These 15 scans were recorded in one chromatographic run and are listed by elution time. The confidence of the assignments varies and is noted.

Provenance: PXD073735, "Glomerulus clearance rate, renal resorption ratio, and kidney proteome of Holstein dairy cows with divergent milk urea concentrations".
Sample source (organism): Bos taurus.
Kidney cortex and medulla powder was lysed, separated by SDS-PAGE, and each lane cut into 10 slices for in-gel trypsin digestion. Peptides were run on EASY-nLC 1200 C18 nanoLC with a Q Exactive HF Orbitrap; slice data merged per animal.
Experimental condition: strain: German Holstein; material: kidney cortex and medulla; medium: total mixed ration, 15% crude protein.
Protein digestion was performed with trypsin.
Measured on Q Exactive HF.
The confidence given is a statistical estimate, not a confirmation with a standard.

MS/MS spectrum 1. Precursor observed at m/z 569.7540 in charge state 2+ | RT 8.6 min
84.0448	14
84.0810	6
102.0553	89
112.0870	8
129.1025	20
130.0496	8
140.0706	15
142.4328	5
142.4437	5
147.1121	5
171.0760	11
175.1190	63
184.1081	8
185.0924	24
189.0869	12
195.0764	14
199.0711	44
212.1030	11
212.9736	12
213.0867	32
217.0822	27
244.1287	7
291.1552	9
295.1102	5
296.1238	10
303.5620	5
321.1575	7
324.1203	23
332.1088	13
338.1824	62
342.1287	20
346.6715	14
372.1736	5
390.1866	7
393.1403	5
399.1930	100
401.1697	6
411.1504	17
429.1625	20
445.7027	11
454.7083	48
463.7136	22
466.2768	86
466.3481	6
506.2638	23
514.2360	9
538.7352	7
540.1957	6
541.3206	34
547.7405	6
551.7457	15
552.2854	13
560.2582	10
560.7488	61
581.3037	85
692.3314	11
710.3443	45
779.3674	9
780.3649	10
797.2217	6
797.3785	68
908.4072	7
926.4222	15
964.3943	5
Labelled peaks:
y1 175.12
y2 338.18
y3 466.28
y4 581.30
y4++ 291.16
y5 710.34
y6 797.38
y6++ 399.19
y7 926.42
y7++ 463.71
y8++ 514.24
b2 213.09
b3 342.13
b4 429.16
b7++ 401.17
b8 964.39
y2-NH3 321.16
y5-H2O 692.33
y5-H2O++ 346.67
y6-H2O 779.37
y6-H2O++ 390.19
y7-H2O 908.41
y7-H2O++ 454.71
b2-H2O 195.08
b3-H2O 324.12
b4-H2O 411.15
b5-H2O 540.20
a1 84.04
a2 185.09
precursor-H2O++ 560.75
internal ES-CO 189.09
internal ES-H2O 199.07
internal ES 217.08
internal DK 244.13
internal SED 332.11
imm(K-NH3) 84.08
imm(E) 102.06
imm(R-NH3) 112.09
Proposed peptide: (-17.03)-QTESEDKYR
How sure: 99%
Modified residues: cyclisation to pyroglutamate on the N-terminus; Elemental formula: C47H71N13O20; Precursor error: -0.3 ppm; Explained intensity: 80%; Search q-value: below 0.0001; Order not shown by the fragments: none

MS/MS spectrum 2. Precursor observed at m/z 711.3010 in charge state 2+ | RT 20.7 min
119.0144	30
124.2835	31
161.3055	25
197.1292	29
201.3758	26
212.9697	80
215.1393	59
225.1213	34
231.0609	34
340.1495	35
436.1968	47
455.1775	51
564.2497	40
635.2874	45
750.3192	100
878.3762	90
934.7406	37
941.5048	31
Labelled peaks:
y3 436.20
y4 564.25
y5 635.29
y6 750.32
y7 878.38
b2-H2O 225.12
b3-H2O 340.15
b4-H2O 455.18
a2 215.14
internal DD 231.06
Proposed peptide: ELDDAQDAQC(+71.04)SR
How sure: 90%
Modified residues: propionamide on C10; Elemental formula: C54H88N18O25S; Precursor error: -1.0 ppm; Explained intensity: 65%; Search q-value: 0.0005; Protein's organism: Bos taurus; Order not shown by the fragments: E1-A5, C10-R12

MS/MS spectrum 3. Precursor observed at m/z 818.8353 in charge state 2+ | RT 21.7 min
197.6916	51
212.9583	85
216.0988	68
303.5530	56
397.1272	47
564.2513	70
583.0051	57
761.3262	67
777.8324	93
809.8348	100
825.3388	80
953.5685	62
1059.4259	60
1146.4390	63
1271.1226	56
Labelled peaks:
y6 564.25
y9 825.34
y11 1059.43
b2 216.10
precursor-H2O++ 809.83
Proposed peptide: QSSSTSSFGGM(+15.99)GGGSMR
How sure: 80%
Competing matches: QSSSTSSFGGMGGGSM(+15.99)R - 10%
Protein's organism: Bos taurus

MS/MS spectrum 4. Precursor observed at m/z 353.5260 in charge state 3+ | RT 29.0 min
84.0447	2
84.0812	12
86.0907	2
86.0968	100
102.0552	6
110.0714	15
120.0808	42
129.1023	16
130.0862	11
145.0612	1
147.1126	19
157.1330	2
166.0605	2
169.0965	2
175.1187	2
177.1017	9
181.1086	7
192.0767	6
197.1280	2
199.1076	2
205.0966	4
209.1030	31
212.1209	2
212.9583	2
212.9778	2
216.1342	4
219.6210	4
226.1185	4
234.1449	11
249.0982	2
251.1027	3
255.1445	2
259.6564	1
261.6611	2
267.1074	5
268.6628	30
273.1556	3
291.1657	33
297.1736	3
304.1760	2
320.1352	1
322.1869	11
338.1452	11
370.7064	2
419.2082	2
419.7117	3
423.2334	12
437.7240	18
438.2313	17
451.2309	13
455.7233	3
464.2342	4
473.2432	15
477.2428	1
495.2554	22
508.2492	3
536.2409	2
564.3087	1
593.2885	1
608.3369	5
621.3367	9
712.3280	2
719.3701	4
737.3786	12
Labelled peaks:
y1 147.11
y5 608.34
y6 737.38
b2 209.10
b3 322.19
b4 451.23
b4++ 226.12
y1-H2O 129.10
y1-NH3 130.09
y6-H2O 719.37
b3-H2O 304.18
a2 181.11
a4 423.23
imm(E-H2O) 84.04
imm(K-NH3) 84.08
imm(L/I) 86.10
imm(E) 102.06
imm(H) 110.07
Proposed peptide: AHLETTKMK
How sure: 90%
Modified residues: none; Elemental formula: C45H79N13O14S; Precursor error: -2.7 ppm; Explained intensity: 48%; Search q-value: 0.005; Protein's organism: Bos taurus; Order not shown by the fragments: A1-H2, T5-M8

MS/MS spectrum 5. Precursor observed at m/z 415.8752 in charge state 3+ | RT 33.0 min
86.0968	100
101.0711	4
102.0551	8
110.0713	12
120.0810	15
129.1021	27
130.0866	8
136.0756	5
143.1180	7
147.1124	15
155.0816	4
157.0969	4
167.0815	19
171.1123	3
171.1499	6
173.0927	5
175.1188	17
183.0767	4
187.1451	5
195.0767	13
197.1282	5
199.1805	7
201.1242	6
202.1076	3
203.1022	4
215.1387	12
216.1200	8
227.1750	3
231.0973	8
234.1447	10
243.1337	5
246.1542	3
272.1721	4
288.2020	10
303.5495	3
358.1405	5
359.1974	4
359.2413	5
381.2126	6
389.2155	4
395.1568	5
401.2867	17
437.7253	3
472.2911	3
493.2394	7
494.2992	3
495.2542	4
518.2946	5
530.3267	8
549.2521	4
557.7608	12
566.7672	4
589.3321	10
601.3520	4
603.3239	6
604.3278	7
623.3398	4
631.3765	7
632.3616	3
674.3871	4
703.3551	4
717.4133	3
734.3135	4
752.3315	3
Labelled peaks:
y1 147.11
y2 234.14
y3 381.21
y4 494.30
y5 623.34
y7++ 437.73
y9++ 566.77
b2 243.13
y1-H2O 129.10
y1-NH3 130.09
y8-H2O++ 493.24
y9-H2O++ 557.76
b6-H2O 734.31
a2 215.14
imm(L/I) 86.10
imm(E) 102.06
imm(H) 110.07
imm(F) 120.08
Proposed peptide: LEENHELFSK
How sure: 99%
Modified residues: none; Elemental formula: C55H84N14O19; Precursor error: +0.0 ppm; Explained intensity: 48%; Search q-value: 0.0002; Protein's organism: Bos taurus; Order not shown by the fragments: N4-H5

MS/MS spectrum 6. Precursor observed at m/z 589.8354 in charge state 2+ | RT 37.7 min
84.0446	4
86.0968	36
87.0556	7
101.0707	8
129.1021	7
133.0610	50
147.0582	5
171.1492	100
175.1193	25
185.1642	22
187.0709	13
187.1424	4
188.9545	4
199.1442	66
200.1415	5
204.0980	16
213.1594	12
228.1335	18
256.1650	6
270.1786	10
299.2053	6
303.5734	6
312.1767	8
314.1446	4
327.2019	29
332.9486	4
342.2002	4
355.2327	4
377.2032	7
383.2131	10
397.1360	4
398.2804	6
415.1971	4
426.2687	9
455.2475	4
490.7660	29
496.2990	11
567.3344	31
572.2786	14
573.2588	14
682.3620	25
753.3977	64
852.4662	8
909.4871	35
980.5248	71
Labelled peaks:
y1 175.12
y7 909.49
y7++ 455.25
y8 980.52
y8++ 490.77
b2 199.14
b3 270.18
a2 171.15
imm(Q-NH3) 84.04
imm(Q) 101.07
Proposed peptide: VVASRQYTVR
How sure: 75%

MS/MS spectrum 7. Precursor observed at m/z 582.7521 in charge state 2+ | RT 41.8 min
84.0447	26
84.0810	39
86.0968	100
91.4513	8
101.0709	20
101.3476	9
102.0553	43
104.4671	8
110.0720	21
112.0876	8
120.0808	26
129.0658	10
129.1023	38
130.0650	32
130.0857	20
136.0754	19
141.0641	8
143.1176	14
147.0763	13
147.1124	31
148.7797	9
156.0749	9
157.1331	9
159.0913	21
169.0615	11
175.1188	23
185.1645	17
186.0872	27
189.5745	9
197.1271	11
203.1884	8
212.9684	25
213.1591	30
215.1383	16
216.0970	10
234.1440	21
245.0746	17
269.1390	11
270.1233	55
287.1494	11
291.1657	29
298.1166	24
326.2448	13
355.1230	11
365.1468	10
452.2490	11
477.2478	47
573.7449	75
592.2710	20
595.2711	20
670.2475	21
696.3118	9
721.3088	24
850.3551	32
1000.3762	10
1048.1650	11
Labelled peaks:
y1 147.11
y2 234.14
y3 291.17
y4 477.25
y5 592.27
y6 721.31
y7 850.36
y1-H2O 129.10
y1-NH3 130.09
b2-NH3 298.12
b5-H2O 670.25
b8-H2O 1000.38
a1 101.07
a2 287.15
precursor-H2O++ 573.74
imm(E-H2O) 84.04
imm(K-NH3) 84.08
imm(E) 102.06
imm(W) 159.09
Proposed peptide: QWEEDWGSK
How sure: 99%
Modified residues: none; Elemental formula: C52H69N13O18; Precursor error: +1.1 ppm; Explained intensity: 46%; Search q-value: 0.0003; Protein's organism: Bos taurus; Order not shown by the fragments: Q1-W2

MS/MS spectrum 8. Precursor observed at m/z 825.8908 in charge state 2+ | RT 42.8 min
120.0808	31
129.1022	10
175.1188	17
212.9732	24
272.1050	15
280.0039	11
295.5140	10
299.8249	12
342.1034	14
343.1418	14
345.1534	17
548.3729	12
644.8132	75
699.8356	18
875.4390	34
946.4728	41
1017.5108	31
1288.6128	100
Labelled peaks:
y1 175.12
y7 875.44
y8 946.47
y9 1017.51
y11 1288.61
y11++ 644.81
y12-H2O++ 699.84
b3-H2O 345.15
internal PC(+71.04) 272.11
internal PC(+71.04)A 343.14
imm(F) 120.08
Proposed peptide: FSQPC(+71.04)AAGEC(+71.04)LQVR
How sure: 90%
Modified residues: propionamide on C5 and propionamide on C10; Elemental formula: C69H111N21O22S2; Precursor error: +1.0 ppm; Explained intensity: 81%; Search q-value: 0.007; Order not shown by the fragments: F1-Q3, P4-C5, G8-V13

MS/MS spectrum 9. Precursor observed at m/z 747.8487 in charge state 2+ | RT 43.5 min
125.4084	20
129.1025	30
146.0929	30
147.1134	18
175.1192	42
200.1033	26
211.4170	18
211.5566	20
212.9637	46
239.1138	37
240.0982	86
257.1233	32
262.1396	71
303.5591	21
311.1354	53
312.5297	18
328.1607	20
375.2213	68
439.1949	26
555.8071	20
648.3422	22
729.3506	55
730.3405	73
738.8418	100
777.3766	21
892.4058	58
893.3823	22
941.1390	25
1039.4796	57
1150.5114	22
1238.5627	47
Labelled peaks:
y1 147.11
y2 262.14
y3 375.22
y5 648.34
y6 777.38
y7 892.41
y8 1039.48
y10 1238.56
b2 257.12
b3 328.16
y1-H2O 129.10
y9-NH3 1150.51
b2-H2O 239.11
b2-NH3 240.10
b3-NH3 311.14
b4-NH3 439.19
precursor-H2O++ 738.84
internal QA 200.10
Proposed peptide: QQAQFDEC(+71.04)VLDK
How sure: 99%
Modified residues: propionamide on C8; Elemental formula: C63H99N17O23S; Precursor error: +0.5 ppm; Explained intensity: 66%; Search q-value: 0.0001; Protein's organism: Bos taurus; Order not shown by the fragments: C8-V9

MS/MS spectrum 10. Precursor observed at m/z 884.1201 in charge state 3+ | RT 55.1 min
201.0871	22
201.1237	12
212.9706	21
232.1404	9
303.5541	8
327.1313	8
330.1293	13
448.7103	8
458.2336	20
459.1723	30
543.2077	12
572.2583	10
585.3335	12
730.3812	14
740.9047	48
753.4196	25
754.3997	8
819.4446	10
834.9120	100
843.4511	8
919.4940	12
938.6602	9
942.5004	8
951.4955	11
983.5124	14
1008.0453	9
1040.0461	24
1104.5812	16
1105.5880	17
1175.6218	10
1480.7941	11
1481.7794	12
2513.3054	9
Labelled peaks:
y5 585.33
y7 753.42
y13 1480.79
y13++ 740.90
y17++ 983.51
y18++ 1040.05
b2 201.09
b3 330.13
b4 459.17
b5 572.26
y18-CH4SO++ 1008.05
Proposed peptide: AEEEILEDQLPM(+15.99)QNLKPAPVQNK
How sure: 90%
Modified residues: oxidation on M12; Elemental formula: C114H188N30O40S; Precursor error: +2.4 ppm; Explained intensity: 39%; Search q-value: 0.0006; Protein's organism: Bos taurus; Order not shown by the fragments: A1-E2, E7-L10, P11-K16, P17-A18, P19-K23

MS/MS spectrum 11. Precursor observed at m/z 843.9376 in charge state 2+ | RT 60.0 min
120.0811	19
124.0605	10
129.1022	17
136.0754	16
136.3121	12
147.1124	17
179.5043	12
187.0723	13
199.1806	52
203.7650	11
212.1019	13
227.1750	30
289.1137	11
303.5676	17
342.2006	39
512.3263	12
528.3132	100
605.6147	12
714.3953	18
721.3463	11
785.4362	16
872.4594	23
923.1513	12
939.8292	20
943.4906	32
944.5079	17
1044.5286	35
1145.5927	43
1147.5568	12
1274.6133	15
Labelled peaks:
y1 147.11
y5 528.31
y6 714.40
y7 785.44
y8 872.46
y9 943.49
y10 1044.53
y11 1145.59
b2 227.18
b3 342.20
y1-H2O 129.10
a2 199.18
internal DA 187.07
internal PN 212.10
Proposed peptide: LIDAETTASAWPNVAK
How sure: 99%
Modified residues: none; Elemental formula: C75H119N19O25; Precursor error: -1.1 ppm; Explained intensity: 67%; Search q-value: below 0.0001; Protein's organism: Bos taurus; Order not shown by the fragments: A4-E5, P12-A15

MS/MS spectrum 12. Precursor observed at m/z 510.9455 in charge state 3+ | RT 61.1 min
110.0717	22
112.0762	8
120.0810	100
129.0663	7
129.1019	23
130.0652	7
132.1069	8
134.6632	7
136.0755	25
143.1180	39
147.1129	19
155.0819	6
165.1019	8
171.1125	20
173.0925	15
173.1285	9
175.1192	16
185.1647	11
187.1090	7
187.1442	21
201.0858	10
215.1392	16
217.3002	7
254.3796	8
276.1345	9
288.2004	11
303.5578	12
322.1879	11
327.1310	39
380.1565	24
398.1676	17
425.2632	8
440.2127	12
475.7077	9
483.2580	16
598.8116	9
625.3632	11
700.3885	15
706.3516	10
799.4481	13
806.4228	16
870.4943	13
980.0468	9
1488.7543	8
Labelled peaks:
y1 175.12
y2 288.20
y3 425.26
y5 700.39
y6 799.45
y7 870.49
b2 171.11
y10-NH3++ 598.81
a2 143.12
imm(H) 110.07
imm(F) 120.08
Proposed peptide: GLFQNTAVQFHLR
How sure: 99%
Modified residues: none; Elemental formula: C70H107N21O18; Precursor error: +2.9 ppm; Explained intensity: 39%; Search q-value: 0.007; Protein's organism: Bos taurus; Order not shown by the fragments: G1-L2, F3-T6, Q9-F10

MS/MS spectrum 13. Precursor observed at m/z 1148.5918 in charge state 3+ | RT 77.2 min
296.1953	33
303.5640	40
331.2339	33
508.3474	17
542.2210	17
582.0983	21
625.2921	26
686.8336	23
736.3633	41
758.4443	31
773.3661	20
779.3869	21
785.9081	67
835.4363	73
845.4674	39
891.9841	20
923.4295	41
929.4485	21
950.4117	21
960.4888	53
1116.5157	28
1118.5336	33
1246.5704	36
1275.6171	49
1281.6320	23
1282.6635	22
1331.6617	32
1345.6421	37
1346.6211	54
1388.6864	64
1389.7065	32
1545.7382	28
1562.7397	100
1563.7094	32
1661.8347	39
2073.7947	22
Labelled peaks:
y3 331.23
y7 758.44
y8 845.47
y9 960.49
y13 1331.66
y14 1388.69
y15 1562.74
y16 1661.83
b8 923.43
b12 1275.62
b13++ 686.83
b14++ 736.36
b15++ 785.91
b16++ 835.44
b17++ 891.98
y15-NH3 1545.74
y15-NH3++ 773.37
internal PVV 296.20
internal PVVVI 508.35
Proposed peptide: LQAEGHLC(+71.04)PSPAPVVVIVC(+71.04)GGNSIDSGELQALK
How sure: 90%
Modified residues: propionamide on C8 and propionamide on C19; Elemental formula: C149H247N41O48S2; Precursor error: -1.5 ppm; Explained intensity: 62%; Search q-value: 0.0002; Protein's organism: Bos taurus; Order not shown by the fragments: L1-C8, P9-A12, G21-I24, G27-Q30, A31-K33

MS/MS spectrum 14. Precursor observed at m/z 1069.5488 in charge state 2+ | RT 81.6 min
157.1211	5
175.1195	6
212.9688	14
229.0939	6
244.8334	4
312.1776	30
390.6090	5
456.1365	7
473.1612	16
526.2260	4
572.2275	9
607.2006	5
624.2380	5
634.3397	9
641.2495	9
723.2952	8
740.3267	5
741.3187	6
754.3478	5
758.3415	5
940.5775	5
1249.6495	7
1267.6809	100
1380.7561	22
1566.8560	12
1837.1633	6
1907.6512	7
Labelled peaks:
y1 175.12
y2 312.18
y11 1267.68
y11++ 634.34
y12 1380.76
y14 1566.86
b2 229.09
b4 473.16
b5 572.23
b7 758.34
y11-H2O 1249.65
b4-NH3 456.14
b6-H2O 641.25
b7-H2O 740.33
b7-NH3 741.32
Proposed peptide: NNEDVSVIPPLFTVSVDHR
How sure: 90%
Modified residues: none; Elemental formula: C94H148N26O31; Precursor error: +1.2 ppm; Explained intensity: 77%; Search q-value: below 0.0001; Protein's organism: Bos taurus; Order not shown by the fragments: E3-D4, S6-V7, P9-D17

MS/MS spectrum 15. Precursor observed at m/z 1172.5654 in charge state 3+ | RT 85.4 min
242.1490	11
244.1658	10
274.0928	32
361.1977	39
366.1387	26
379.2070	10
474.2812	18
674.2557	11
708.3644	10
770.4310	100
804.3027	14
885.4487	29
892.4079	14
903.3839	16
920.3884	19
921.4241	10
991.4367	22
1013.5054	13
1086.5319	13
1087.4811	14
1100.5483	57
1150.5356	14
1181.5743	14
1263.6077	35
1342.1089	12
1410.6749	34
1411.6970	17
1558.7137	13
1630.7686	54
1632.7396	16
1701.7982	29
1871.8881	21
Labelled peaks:
y2 361.20
y3 474.28
y6 770.43
y7 885.45
y8 1013.51
y9 1100.55
y10 1263.61
y11 1410.67
y13 1630.77
y16 1871.89
b8 920.39
b9 991.44
b17 1701.80
b7-NH3 804.30
b8-NH3 903.38
b10-NH3 1087.48
a8 892.41
internal QI 242.15
Proposed peptide: FNTEEEAVAIANAANVGLAGYFYSQDPAQIWR
How sure: 90%
Modified residues: none; Elemental formula: C159H231N41O50; Precursor error: -1.4 ppm; Explained intensity: 72%; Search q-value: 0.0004; Protein's organism: Bos taurus; Order not shown by the fragments: F1-V8, I10-V16, L18-A19, G20-Y21, P27-Q29, W31-R32